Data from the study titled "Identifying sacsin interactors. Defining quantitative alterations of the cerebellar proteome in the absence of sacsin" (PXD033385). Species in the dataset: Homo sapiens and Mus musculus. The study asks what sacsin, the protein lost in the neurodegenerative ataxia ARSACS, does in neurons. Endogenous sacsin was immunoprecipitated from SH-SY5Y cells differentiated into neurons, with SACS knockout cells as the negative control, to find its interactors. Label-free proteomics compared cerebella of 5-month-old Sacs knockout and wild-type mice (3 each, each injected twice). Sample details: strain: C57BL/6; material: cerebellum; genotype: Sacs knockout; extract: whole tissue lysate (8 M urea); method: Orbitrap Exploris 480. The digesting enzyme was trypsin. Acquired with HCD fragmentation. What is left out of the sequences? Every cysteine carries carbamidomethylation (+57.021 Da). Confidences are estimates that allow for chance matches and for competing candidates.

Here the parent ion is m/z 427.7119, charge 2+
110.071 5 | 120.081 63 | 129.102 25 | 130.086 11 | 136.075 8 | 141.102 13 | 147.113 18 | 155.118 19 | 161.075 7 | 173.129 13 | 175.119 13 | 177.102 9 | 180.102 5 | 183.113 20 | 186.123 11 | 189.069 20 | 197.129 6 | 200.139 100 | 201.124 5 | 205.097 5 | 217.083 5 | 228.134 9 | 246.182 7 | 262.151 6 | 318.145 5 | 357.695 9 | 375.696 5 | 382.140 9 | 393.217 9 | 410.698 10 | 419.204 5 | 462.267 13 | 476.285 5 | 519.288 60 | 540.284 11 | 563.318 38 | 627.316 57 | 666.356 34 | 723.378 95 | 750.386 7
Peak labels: [(175.12, "y1 +R"), (262.15, "y2 +S"), (462.27, "y4 +SI"), (519.29, "y5 +G"), (666.36, "y6 +F"), (723.38, "y7 +G"), (189.07, "b2 +MG"), (161.08, "a2"), (419.20, "parent-NH3 2+"), (173.13, "internal SI-CO"), (177.10, "internal GF-CO"), (183.11, "internal SI-H2O"), (201.12, "internal SI"), (205.10, "internal GF"), (120.08, "F immonium")]
Peptide matches:
* MGFGSISR: 0.99
Modified residues: none; Formula: C36H59N11O11S; Theoretical neutral mass: 853.4116 Da